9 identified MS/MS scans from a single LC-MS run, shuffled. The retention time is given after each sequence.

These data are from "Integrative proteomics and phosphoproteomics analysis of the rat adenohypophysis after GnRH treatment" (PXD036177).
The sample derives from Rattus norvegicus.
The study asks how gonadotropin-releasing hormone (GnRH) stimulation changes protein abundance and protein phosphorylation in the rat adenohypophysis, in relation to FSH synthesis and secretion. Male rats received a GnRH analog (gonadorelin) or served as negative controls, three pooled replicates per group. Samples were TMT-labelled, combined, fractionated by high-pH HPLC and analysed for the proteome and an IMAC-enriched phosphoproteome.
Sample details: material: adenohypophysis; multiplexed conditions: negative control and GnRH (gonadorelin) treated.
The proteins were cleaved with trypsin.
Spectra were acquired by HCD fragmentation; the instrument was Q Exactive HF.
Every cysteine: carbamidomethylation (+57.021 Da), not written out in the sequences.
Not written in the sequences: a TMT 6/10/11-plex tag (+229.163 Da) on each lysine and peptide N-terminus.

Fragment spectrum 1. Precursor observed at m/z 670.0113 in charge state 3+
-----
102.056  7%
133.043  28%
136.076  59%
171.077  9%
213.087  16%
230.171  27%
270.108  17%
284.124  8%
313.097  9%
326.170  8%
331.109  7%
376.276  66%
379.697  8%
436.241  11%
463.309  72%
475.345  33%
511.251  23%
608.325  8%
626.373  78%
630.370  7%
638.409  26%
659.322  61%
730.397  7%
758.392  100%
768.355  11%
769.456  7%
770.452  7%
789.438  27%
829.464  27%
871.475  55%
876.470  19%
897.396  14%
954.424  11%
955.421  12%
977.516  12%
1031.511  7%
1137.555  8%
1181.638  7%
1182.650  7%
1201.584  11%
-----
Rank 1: ADNEVICTSYYSK (99%)
Annotation:
b5	758.392
y3	626.373
y2	463.309
y1	376.276
b4	659.322
immonium Y	136.076
b6	871.475
immonium C(cam)	133.043
cleaved tag	230.171
y4	789.438
y5	876.470
y6	977.516
b9-18	1201.584
y7	1137.555
a5	730.397
b7	1031.511
immonium E	102.056
tR = 35.3 min

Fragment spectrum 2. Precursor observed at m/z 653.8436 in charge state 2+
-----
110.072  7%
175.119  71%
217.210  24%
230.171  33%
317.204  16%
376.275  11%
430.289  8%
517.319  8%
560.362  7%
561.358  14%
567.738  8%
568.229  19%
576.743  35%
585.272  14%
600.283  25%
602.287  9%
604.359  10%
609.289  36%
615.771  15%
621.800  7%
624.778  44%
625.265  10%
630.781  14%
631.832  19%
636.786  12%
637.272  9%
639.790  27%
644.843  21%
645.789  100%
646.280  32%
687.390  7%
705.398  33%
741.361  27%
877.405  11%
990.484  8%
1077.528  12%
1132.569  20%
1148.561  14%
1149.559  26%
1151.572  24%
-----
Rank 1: SLSSTPNTDR (99%)
Annotation:
y1	175.119
cleaved tag	230.171
b5	705.398
prec-18^2	644.843
b9	1132.569
b1	317.204
y5-17	585.272
y8	877.405
b4	604.359
y5	602.287
y9	990.484
b2	430.289
b3	517.319
b5-18	687.390
tR = 14.6 min

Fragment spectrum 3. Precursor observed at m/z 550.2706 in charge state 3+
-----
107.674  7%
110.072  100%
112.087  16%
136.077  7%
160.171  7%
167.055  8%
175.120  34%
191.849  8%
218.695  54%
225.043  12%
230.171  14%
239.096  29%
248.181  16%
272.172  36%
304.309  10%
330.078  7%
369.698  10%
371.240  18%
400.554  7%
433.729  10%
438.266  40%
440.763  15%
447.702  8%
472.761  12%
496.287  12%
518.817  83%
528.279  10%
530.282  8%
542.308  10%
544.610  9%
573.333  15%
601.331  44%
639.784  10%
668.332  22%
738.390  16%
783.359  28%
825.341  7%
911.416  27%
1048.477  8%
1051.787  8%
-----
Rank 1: HAYHQDCHVPR (99%)
Annotation:
immonium H	110.072
b3	601.331
b2	438.266
y2	272.172
y1	175.120
y6	783.359
y7	911.416
y5	668.332
y3	371.240
immonium R-17	112.087
b4	738.390
a3	573.333
cleaved tag	230.171
b5^2	433.729
b4^2	369.698
b8^2	639.784
y8	1048.477
y7-17^2	447.702
immonium Y	136.077
tR = 7.1 min

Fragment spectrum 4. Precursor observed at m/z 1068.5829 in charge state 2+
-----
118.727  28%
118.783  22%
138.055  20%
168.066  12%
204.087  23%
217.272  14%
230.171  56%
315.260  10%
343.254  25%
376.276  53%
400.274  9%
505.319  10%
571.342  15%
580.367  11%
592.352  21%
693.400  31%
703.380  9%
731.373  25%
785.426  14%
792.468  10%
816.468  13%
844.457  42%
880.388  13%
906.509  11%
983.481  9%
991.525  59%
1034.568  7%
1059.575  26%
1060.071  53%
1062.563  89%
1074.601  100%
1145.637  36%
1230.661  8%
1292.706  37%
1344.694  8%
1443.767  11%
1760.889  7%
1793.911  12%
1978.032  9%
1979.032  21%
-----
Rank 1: LGGNCIFAPANVTSEK (99%)
Annotation:
y8	1074.601
b8	1062.563
b7	991.525
cleaved tag	230.171
prec-17^2	1060.071
y1	376.276
b6	844.457
y10	1292.706
y9	1145.637
y4	693.400
prec-18^2	1059.575
b1	343.254
b5	731.373
y3	592.352
b4	571.342
y15	1793.911
y6	906.509
b12	1443.767
y2	505.319
a1	315.260
y5	792.468
b2	400.274
a5	703.380
b10	1230.661
b11	1344.694
a8	1034.568
b15	1760.889
tR = 45.3 min

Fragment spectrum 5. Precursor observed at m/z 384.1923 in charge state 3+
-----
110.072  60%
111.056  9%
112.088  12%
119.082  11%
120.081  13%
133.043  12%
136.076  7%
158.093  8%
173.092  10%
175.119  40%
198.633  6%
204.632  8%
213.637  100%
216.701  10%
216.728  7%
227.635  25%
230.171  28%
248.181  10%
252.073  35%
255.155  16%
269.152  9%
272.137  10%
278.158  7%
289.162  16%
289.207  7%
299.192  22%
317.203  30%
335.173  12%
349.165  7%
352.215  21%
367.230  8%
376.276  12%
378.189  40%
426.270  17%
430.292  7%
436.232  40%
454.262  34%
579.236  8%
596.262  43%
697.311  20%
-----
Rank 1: SHTCFNR (99%)
Annotation:
immonium H	110.072
y4	596.262
y1	175.119
y3	436.232
prec-18^3	378.189
b2	454.262
b1	317.203
cleaved tag	230.171
b2^2	227.635
y5	697.311
a2	426.270
y2	289.162
immonium F	120.081
immonium R-17	112.088
immonium C(cam)	133.043
y2-17	272.137
b3-18^2	269.152
y1-17	158.093
y4-17	579.236
b3^2	278.158
a1	289.207
tR = 8.3 min

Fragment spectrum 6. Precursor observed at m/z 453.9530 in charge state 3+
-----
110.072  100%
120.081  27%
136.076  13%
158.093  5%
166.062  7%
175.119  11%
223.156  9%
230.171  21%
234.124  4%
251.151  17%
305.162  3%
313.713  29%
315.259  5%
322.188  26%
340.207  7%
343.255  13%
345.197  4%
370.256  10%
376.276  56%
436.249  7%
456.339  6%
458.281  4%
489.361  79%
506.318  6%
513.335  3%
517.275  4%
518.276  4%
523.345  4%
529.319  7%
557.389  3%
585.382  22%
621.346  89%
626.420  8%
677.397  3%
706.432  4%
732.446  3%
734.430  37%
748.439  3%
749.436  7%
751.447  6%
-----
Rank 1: LYDLHLK (99%)
Annotation:
immonium H	110.072
b3	621.346
y2	489.361
y1	376.276
b4	734.430
y3^2	313.713
cleaved tag	230.171
int. LH	251.151
b1	343.255
immonium Y	136.076
y4^2	370.256
int. LH-28	223.156
y3	626.420
b5^2	436.249
b2	506.318
a1	315.259
a4	706.432
tR = 41.0 min

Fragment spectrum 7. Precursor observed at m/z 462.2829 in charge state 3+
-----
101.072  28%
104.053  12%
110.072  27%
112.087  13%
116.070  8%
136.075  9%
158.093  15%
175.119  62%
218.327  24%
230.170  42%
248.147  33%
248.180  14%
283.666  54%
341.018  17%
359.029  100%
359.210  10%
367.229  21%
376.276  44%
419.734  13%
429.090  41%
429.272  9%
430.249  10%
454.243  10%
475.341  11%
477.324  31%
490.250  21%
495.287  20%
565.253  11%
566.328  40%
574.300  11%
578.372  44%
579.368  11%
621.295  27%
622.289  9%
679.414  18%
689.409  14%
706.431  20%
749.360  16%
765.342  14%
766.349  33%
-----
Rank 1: HQALQTTK (99%)
Annotation:
b3^2	283.666
y1	376.276
y3	578.372
cleaved tag	230.170
b3	566.328
b2^2	248.147
y2	477.324
immonium Q	101.072
immonium H	110.072
b1	367.229
b2	495.287
y4	706.431
b4	679.414
y4-17	689.409
tR = 13.5 min

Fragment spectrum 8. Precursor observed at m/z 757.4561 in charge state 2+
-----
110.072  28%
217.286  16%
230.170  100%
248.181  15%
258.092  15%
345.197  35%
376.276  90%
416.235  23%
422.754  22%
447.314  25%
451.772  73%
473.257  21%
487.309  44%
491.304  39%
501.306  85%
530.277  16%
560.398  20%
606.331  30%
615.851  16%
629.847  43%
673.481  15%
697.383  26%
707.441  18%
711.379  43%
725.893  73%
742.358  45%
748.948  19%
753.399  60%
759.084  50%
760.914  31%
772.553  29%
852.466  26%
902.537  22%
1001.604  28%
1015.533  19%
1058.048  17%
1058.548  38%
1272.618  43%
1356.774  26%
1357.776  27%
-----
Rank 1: DQGPDVLLAK (99%)
Annotation:
cleaved tag	230.170
y1	376.276
b5	742.358
b1	345.197
y5	772.553
y2	447.314
b2	473.257
y3	560.398
prec-17^2	748.948
b3	530.277
y4	673.481
Apparently also in the isolation window: ADKEVPCYVFDDK, charge 3, m/z 758.41; its peaks: b2 416.235, y2 491.304, y3 606.331, y4 753.399, y5 852.466, b4 902.537, b5 1001.604, y6 1015.533, y8 1272.618
tR = 40.2 min

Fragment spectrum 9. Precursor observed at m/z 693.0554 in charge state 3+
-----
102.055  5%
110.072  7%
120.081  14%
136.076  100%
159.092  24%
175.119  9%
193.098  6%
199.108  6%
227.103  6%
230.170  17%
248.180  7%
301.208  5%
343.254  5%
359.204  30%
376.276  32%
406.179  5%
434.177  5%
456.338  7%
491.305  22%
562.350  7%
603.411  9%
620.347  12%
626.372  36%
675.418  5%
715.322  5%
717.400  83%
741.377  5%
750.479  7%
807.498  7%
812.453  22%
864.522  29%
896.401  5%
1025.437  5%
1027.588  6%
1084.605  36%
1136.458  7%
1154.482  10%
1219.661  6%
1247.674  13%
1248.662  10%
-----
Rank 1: LIFFGGYGYLPEDK (99%)
Annotation:
immonium Y	136.076
y4	717.400
b8	1084.605
y1	376.276
y4^2	359.204
b6	864.522
y2	491.305
cleaved tag	230.170
immonium F	120.081
b9	1247.674
y3	620.347
b3	603.411
b2	456.338
b5	807.498
b4	750.479
int. PE-28	199.108
b7	1027.588
int. PE	227.103
immonium E	102.055
b1	343.254
tR = 53.4 min